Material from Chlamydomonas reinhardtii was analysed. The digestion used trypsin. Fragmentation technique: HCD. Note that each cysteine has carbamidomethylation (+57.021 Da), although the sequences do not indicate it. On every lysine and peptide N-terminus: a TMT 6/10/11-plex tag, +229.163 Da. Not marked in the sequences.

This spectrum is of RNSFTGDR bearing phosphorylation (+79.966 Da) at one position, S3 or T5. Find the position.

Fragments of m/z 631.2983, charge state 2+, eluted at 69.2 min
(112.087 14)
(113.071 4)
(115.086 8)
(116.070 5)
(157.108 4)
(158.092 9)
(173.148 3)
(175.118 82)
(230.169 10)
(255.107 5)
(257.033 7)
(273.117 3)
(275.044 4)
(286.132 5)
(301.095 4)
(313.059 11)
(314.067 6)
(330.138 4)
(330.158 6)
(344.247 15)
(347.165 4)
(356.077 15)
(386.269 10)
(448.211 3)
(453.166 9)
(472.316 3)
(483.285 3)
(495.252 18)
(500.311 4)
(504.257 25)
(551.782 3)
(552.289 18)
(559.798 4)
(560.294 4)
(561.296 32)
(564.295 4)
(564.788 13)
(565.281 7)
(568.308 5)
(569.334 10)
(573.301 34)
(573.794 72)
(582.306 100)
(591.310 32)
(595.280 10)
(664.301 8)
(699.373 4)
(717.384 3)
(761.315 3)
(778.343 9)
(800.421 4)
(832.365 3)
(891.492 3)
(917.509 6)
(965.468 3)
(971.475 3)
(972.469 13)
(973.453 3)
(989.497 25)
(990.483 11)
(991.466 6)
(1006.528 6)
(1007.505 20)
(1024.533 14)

S3, not T5, is consistent with y4 at 448.211 and y5 at 595.280. The modification is located at S3, i.e. RNS[+79.9663]FTGDR.

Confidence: near certain, 98%
Matched peaks: R-NH3 immonium 112.087; y1-H2O 157.108; y1-NH3 158.092; y1 175.118; intact tag 230.169; y2-NH3 273.117; y3-NH3 330.138; y3 347.165; b1 386.269; y4 448.211; a2 472.316; b2-NH3 483.285; b7-H3PO4^2 495.252; b2 500.311; b3-H3PO4 569.334; parent-H3PO4^2 582.306; y5 595.280; y6-H3PO4 664.301; y7-H3PO4 778.343; b7-H3PO4 989.497